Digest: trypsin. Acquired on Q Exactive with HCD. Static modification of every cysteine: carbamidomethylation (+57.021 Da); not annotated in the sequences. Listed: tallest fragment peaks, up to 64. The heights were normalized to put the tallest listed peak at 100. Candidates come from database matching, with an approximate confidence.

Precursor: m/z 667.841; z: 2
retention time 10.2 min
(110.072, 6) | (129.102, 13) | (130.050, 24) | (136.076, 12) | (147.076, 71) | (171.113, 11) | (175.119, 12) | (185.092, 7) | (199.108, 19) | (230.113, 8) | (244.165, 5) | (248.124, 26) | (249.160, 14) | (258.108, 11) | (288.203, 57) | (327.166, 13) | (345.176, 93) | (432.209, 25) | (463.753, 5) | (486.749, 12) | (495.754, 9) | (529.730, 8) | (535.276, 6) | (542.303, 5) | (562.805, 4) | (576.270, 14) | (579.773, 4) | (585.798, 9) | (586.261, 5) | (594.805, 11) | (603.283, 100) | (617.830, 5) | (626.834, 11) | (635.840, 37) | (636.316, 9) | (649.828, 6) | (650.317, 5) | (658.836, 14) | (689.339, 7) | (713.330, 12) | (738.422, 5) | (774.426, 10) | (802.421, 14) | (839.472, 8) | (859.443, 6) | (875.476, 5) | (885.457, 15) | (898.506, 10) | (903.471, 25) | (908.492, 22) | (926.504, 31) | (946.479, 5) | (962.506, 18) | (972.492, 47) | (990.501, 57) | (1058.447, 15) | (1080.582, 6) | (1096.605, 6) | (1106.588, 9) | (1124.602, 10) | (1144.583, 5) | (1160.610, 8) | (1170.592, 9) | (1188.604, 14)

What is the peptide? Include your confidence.
KREQM[Oxidation]LTSPTQ (confidence 0.99)

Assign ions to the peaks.
130.05: y1-NH3, 147.08: y1, 171.11: int PT-CO, 185.09: int SP, 199.11: int PT, 230.11: y2-H2O, 248.12: y2, 258.11: int EQ, 327.17: y3-H2O, 345.18: y3, 432.21: y4, 486.75: b8-H2O 2+, 495.75: b8 2+, 535.28: b9-H2O 2+, 542.30: b4, 585.80: b10-H2O 2+, 594.81: b10 2+, 635.84: precursor-CH4SO 2+, 658.84: precursor-H2O 2+, 689.34: b5, 738.42: b6-CH4SO, 774.43: a6, 802.42: b6, 839.47: b7-CH4SO, 875.48: a7, 885.46: b7-H2O, 903.47: b7, 926.50: b8-CH4SO, 962.51: a8, 972.49: b8-H2O, 990.50: b8, 1124.60: b10-CH4SO, 1160.61: a10, 1170.59: b10-H2O, 1188.60: b10